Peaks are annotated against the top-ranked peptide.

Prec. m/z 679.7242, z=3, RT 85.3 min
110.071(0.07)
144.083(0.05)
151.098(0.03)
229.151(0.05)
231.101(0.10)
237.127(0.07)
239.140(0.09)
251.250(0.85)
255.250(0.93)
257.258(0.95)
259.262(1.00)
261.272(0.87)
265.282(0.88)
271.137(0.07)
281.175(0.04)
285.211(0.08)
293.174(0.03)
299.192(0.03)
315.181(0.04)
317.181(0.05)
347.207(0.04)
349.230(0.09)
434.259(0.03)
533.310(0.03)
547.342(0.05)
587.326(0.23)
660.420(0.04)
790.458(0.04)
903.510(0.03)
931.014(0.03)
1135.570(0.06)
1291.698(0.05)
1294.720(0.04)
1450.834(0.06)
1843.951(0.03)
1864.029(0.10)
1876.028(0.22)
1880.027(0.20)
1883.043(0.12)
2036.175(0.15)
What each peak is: y5 = 587.326, b1 = 434.259, b2 = 547.342, b3 = 660.420, b5 = 903.510, b7 = 1450.834
Match: (+304.21)-EILQDK(+304.21)DGLNQR, strong
Molecular formula: C75[13C]14H151N21[15N]4O28
Share of listed intensity explained: 5%
Backbone bonds with an ion: 5 of 11

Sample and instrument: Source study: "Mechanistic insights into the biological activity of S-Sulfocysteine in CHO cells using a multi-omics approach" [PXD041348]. The sample was sourced from Cricetulus griseus. Conditions of this sample: run type: fraction series; strain: CHO-K1 GS; material: cells; extract: tryptic peptides, high pH reversed-phase fraction; fraction: fraction 2. Proteins were proteolysed with trypsin. Instrument | timsTOF Pro.